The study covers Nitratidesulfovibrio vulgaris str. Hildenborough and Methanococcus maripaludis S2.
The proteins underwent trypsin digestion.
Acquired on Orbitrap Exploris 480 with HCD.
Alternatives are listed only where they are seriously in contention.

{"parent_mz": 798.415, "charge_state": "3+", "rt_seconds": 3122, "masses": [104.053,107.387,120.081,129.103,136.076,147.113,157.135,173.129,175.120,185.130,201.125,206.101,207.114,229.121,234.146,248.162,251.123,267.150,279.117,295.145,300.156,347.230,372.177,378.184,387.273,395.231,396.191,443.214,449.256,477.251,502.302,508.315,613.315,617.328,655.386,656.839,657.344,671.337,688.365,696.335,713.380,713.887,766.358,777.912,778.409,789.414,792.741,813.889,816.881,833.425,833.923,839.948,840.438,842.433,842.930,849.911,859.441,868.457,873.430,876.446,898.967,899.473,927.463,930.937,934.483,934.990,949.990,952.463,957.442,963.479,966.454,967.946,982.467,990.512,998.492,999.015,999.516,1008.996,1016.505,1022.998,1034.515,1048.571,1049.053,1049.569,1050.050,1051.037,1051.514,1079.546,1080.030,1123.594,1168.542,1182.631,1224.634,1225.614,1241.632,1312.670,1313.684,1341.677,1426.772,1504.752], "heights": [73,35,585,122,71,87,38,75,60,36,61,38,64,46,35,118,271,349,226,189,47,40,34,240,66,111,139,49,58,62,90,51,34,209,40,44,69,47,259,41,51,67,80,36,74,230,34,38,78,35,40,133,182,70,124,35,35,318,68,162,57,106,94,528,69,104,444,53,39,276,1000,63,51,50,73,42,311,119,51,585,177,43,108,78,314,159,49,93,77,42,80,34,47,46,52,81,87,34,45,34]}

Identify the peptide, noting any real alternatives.
FFTVYGPWGRPDMALFLFTK (prob. 0.99)

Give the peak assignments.
Imm-M	104.053
Imm-F	120.081
y1-H2O	129.103
Imm-Y	136.076
y1	147.113
y2	248.162
a2	267.150
b2	295.145
b3-H2O	378.184
y3	395.231
b3	396.191
b4-H2O	477.251
y4	508.315
y5	655.386
precursor-NH3^3+	792.741
y14^2+	839.948
y15^2+	868.457
y16^2+	949.990
y17-H2O^2+	990.512
b8	998.492
y17^2+	999.516
y18^2+	1050.050
y19^2+	1123.594
y10	1182.631
Probably co-isolated: SFYDELARWPHETLDALIASSTADDVLR [z=4] - y1 175.120, y3 387.273, y4 502.302, y5 617.328, y6 688.365, y7 789.414, y8 876.446, y9 963.479, b8 982.467, y10 1034.515, b9 1168.542